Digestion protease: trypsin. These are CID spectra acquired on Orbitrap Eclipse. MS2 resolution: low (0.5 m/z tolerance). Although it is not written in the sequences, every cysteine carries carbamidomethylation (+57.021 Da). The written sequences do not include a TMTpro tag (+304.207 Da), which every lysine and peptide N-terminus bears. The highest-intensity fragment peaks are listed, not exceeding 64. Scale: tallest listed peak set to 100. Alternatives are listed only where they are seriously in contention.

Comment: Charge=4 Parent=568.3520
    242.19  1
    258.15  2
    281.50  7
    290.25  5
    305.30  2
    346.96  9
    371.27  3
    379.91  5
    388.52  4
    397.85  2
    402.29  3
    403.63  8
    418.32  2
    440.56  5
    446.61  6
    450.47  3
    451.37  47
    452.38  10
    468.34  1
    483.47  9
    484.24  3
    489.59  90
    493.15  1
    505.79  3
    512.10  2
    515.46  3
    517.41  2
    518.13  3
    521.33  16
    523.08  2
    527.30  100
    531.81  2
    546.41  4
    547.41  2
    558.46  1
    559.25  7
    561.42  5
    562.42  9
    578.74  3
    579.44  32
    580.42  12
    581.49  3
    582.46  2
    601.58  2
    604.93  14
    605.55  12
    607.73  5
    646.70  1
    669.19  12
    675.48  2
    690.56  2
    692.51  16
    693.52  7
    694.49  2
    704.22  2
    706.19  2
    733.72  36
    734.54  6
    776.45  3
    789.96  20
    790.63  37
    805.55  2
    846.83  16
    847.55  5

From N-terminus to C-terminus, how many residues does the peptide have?
The peptide has 11 residues.

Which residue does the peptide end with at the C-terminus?
K = lysine.

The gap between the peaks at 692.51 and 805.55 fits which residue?
gap=113.04; residue=leucine or isoleucine (L/I); residue mass=113.08

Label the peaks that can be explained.
y1 451.37
b7(2+) 733.72
y2 579.44
b8(2+) 789.96
b9(2+) 846.83
y3 692.51
b5(2+) 604.93
b6(2+) 669.19
y2 M+1 580.42
y1 M+1 452.38
y3(2+) 346.96
y2-NH3 562.42
y4(2+) 403.63
y3 M+1 693.52
y2-H2O 561.42
b2 546.41
b4 776.45
y4 805.55

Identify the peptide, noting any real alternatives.
LQTEKQELLQK
Reliability: 99%

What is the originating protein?
General vesicular transport factor p115 (USO1, O60763), residues 811 to 821.